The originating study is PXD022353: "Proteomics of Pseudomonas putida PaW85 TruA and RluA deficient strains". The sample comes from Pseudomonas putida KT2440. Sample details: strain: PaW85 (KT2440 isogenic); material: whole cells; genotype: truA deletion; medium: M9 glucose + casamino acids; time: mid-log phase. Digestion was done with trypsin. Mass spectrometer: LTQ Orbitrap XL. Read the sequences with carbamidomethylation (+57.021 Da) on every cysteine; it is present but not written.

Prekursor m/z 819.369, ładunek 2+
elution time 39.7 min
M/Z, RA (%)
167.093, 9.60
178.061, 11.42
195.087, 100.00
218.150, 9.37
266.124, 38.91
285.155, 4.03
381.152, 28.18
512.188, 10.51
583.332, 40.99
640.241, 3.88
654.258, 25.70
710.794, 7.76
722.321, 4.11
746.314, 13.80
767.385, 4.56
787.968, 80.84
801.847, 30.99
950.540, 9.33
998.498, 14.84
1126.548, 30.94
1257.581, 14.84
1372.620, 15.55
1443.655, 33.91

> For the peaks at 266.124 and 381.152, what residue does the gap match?
The spacing comes out at 115.028. That corresponds to aspartate (D), residue mass 115.027.

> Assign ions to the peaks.
218.150 [y2+], 998.498 [y9+], 1126.548 [y11+], 1257.581 [y12+], 1372.620 [y13+], 1443.655 [y14+], 722.321 [y14++], 195.087 [b2+], 266.124 [b3+], 381.152 [b4+], 512.188 [b5+], 640.241 [b7+], 654.258 [b13++], 710.794 [b14++], 746.314 [b15++], 167.093 [a2+]

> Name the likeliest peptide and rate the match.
{"GHADMGATGHEQDIAK": "99%"}